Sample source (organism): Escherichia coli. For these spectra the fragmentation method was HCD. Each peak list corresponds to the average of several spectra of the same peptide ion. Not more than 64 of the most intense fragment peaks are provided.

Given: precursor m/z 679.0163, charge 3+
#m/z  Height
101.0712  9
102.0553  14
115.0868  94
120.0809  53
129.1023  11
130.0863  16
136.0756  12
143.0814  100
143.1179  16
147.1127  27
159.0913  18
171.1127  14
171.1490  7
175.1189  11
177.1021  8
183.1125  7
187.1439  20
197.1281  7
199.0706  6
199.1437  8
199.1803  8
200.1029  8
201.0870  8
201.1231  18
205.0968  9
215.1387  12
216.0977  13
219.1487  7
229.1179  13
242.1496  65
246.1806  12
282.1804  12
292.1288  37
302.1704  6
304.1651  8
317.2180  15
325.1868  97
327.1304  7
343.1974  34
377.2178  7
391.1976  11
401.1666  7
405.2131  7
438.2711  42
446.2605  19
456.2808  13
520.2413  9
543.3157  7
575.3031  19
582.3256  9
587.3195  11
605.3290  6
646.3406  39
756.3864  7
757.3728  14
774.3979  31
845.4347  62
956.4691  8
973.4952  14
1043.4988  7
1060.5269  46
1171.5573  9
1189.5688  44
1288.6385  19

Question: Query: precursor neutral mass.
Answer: Evaluating 3 × (m/z − 1.00728) gives 2034.027 Da.

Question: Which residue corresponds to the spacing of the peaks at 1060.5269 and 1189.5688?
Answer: Measured gap 129.0419 versus residue mass 129.0426: a match to glutamate (E).

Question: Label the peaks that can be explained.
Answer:
  147.1127 y1
  246.1806 y2
  317.2180 y3
  446.2605 y4
  575.3031 y5
  646.3406 y6
  774.3979 y7
  845.4347 y8
  973.4952 y9
  1060.5269 y10
  1189.5688 y11
  1288.6385 y12
  143.0814 b1
  242.1496 b2
  343.1974 b3
  456.2808 b4
  543.3157 b5
  129.1023 y1-H2O
  130.0863 y1-NH3
  756.3864 y7-H2O
  757.3728 y7-NH3
  956.4691 y9-NH3
  1043.4988 y10-NH3
  1171.5573 y11-H2O
  325.1868 b3-H2O
  438.2711 b4-H2O
  582.3256 b6-H2O
  115.0868 a1
  143.1179 internal-AV-CO
  171.1127 internal-AV
  177.1021 internal-GF-CO
  183.1125 internal-VT-H2O
  187.1439 internal-TL-CO
  197.1281 internal-TL-H2O
  200.1029 internal-QA
  201.0870 internal-AE
  201.1231 internal-VT
  205.0968 internal-GF
  215.1387 internal-TL
  216.0977 internal-SQ
  229.1179 internal-VE
  292.1288 internal-SGF
  302.1704 internal-TLS
  304.1651 internal-GFV
  391.1976 internal-SGFV
  401.1666 internal-AEEA
  405.2131 internal-LSGF
  101.0712 imm(Q)
  102.0553 imm(E)
  120.0809 imm(F)

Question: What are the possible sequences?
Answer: (carb)-VVTLSGFVESQAQAEEAVK
Match confidence: high

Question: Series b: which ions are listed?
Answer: b1, b2, b3, b4 and b5.

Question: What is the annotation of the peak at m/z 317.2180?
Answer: m/z 317.2180 is y3: the last 3 residues (AVK), charge 1+.

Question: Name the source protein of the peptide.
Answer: Osmotically-inducible protein Y (osmY, P0AFH8), residues 86 to 104.

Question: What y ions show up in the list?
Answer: y1, y2, y3, y4, y5, y6, y7, y8, y9, y10, y11 and y12.